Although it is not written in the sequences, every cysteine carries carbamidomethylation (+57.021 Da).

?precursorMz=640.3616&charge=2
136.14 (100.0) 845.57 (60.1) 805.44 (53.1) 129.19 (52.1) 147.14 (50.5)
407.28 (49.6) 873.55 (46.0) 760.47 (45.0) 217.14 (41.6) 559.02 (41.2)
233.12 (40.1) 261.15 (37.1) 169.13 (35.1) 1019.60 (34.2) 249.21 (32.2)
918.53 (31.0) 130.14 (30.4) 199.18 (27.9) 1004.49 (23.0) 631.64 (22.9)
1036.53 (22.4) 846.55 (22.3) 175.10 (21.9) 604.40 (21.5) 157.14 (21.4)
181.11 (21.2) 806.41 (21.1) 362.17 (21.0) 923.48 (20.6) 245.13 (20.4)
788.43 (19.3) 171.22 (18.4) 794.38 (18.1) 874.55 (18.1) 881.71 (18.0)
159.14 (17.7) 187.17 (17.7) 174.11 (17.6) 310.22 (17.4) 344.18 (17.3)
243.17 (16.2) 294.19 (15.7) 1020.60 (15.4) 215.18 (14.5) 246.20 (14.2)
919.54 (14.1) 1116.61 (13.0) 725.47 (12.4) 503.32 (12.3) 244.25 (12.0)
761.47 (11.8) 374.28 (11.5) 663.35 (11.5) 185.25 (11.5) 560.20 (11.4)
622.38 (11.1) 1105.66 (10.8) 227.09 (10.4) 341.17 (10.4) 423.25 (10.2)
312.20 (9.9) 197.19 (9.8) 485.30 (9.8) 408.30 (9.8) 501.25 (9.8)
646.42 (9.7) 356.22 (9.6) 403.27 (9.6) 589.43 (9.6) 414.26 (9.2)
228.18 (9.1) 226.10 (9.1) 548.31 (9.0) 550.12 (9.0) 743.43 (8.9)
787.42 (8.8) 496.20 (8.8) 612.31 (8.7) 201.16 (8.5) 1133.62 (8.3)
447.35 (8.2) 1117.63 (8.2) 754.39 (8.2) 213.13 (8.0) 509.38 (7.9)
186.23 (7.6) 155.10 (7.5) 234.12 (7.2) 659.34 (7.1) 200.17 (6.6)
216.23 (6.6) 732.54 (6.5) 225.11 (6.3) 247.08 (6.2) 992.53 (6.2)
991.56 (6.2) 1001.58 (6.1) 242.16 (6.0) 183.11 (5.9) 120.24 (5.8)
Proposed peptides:
- RSVFVGNLPYK	almost certain, 99%
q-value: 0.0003
Source protein: RNA-binding protein 34 (RBM34, P42696)
Position in protein: 287-297
Peak identities: {"imm F": 120.24, "a1": 129.19, "imm Y": 136.14, "y1": 147.14, "b2-H2O": 226.10, "b2-NH3": 227.09, "y2": 310.22, "y3": 407.28, "y3 13C": 408.30, "y4-NH3": 503.32, "b5": 589.43, "precursor-H2O^2": 631.64, "b6": 646.42, "a7": 732.54, "b7-NH3": 743.43, "b7": 760.47, "b7 13C": 761.47, "b8": 873.55, "b8 13C": 874.55, "y9-NH3": 1019.60, "y9-NH3 13C": 1020.60, "y9": 1036.53, "y10-H2O or a10": 1105.66, "b10-NH3": 1116.61, "b10-NH3 13C": 1117.63, "b10": 1133.62}

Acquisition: The sample was obtained from Homo sapiens. Digested with trypsin. Note that the instrument was Orbitrap Fusion Lumos. Fragment tolerance: 0.5 m/z.